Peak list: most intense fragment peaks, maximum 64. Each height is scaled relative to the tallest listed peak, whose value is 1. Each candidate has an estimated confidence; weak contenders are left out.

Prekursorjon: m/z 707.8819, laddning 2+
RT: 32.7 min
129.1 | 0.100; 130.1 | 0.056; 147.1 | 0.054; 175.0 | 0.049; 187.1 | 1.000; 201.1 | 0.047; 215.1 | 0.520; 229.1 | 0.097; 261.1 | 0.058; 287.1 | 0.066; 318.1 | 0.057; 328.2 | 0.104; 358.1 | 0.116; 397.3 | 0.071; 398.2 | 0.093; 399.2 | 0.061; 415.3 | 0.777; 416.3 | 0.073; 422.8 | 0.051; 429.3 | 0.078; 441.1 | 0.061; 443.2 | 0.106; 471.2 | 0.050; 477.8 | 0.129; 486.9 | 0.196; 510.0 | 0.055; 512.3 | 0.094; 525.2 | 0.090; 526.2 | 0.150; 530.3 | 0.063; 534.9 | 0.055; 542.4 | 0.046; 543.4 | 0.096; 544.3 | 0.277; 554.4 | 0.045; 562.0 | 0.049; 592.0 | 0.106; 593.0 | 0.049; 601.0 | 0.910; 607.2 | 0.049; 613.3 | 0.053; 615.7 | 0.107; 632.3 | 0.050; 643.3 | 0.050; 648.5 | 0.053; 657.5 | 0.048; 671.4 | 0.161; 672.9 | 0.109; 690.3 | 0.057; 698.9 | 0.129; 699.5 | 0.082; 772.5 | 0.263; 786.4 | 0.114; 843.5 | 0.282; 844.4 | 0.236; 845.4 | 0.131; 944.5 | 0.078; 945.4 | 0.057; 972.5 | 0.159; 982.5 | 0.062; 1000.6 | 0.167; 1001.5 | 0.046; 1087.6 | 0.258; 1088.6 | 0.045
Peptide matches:
1. TILDEATKQPGNK - 99%
Formula: C60H103N17O22 | Calculated monoisotopic mass: 1413.7464 Da | Precursor mass error: +2.0 ppm | Cleavages seen: 12 of 12 | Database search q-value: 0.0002
Assignments:
mz,ion
147.1,y1
261.1,y2
318.1,y3
415.3,y4
543.4,y5
671.4,y6
772.5,y7
843.5,y8
972.5,y9
486.9,y9 2+
1087.6,y10
601.0,y11 2+
657.5,y12 2+
215.1,b2
328.2,b3
443.2,b4
643.3,b6
1000.6,b9
129.1,y1-H2O
397.3,y4-H2O
398.2,y4-NH3
525.2,y5-H2O
526.2,y5-NH3
477.8,y9-H2O 2+
592.0,y11-H2O 2+
554.4,b5-H2O
982.5,b9-H2O
187.1,a2
544.3,a5 or y10 2+
698.9,p-H2O 2+
416.3,y4 isotope
1001.5,b9 isotope
1088.6,y10 isotope

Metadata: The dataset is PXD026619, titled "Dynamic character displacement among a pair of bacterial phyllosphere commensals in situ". The study covers Rhizobium sp. Leaf68 and Sphingomonas sp. Leaf257. Proteins were digested with trypsin. The mass spectrometer used was Orbitrap Fusion, with HCD as the fragmentation method. MS2 resolution: low (0.5 m/z tolerance).